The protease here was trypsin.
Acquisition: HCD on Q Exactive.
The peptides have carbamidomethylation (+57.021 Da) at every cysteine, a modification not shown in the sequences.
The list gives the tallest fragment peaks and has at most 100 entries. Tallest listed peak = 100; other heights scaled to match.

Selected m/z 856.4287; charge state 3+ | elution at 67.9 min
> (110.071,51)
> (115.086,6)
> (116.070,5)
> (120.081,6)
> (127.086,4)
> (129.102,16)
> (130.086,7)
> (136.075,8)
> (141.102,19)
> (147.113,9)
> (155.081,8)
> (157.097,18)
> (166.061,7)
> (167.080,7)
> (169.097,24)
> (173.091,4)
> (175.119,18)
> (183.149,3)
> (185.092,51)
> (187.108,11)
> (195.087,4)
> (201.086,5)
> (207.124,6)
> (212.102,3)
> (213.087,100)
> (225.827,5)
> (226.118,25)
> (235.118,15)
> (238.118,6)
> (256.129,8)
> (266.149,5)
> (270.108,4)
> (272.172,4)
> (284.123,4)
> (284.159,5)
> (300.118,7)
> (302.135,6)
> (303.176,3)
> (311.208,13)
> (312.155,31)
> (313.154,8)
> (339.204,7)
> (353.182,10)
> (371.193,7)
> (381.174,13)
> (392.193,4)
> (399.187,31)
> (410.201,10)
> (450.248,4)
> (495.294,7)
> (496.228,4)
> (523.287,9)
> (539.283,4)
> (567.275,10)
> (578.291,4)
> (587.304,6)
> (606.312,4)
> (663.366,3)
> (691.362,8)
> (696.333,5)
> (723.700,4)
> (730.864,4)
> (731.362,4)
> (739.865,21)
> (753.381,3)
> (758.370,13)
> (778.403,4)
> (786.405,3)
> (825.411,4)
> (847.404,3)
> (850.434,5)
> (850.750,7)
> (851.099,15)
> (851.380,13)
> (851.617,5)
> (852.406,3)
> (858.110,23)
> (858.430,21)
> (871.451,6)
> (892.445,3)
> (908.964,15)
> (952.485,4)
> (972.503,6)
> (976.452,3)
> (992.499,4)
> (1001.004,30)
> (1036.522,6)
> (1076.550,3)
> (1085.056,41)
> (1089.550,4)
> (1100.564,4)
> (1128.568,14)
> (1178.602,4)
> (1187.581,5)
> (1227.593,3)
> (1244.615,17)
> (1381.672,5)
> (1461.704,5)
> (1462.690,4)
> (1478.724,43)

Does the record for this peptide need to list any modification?
No, there is none to report.

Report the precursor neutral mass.
The neutral mass is 2566.264 Da, from (m/z − 1.00728) × 3.

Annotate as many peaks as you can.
[(175.119, "y1 +R"), (303.176, "y2 +Q"), (450.248, "y3 +F"), (587.304, "y4 +H"), (758.370, "y6 +GN"), (871.451, "y7 +I"), (972.503, "y8 +T"), (1100.564, "y9 +Q"), (1187.581, "y10 +S"), (1244.615, "y11 +G"), (1381.672, "y12 +H"), (1478.724, "y13 +P"), (739.865, "y13²⁺"), (908.964, "y17²⁺"), (952.485, "y18²⁺ +S"), (1001.004, "y19²⁺ +P"), (1036.522, "y20²⁺ +A"), (1085.056, "y21²⁺ +P"), (1128.568, "y22²⁺ +S"), (213.087, "b2 +PD"), (312.155, "b3 +V"), (399.187, "b4 +S"), (567.275, "b6 +PA"), (1089.550, "b12"), (1227.593, "y11-NH3"), (1461.704, "y13-NH3"), (730.864, "y13-H2O²⁺"), (992.499, "y19-NH3²⁺"), (381.174, "b4-H2O"), (185.092, "a2"), (284.159, "a3"), (371.193, "a4"), (539.283, "a6"), (850.434, "parent-H2O³⁺"), (850.750, "parent-NH3³⁺"), (141.102, "internal PA-CO"), (169.097, "internal PA"), (187.108, "internal VS"), (195.087, "internal HG"), (207.124, "internal PH-CO"), (226.118, "internal PAG"), (235.118, "internal PH"), (238.118, "internal SPA-H2O"), (256.129, "internal SPA"), (266.149, "internal PAP"), (284.123, "internal DVS-H2O"), (302.135, "internal DVS"), (339.204, "internal PAGI"), (353.182, "internal SPAP"), (410.201, "internal PSPAG"), (523.287, "internal PSPAGI"), (110.071, "immonium H"), (120.081, "immonium F"), (731.362, "y13-H2O²⁺+i")]

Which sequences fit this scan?
PDVSPAPSPAGIPHGSQTIGNHFQR (99%)

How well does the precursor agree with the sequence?
A theoretical m/z of 856.4298 puts the error at -1.3 ppm.

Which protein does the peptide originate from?
AT-rich interactive domain-containing protein 2 (ARID2, Q68CP9), residues 628 to 652.

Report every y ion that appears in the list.
y1, y2, y3, y4, y6, y7, y8, y9, y10, y11, y12, y13, y17, y18, y19, y20, y21 and y22.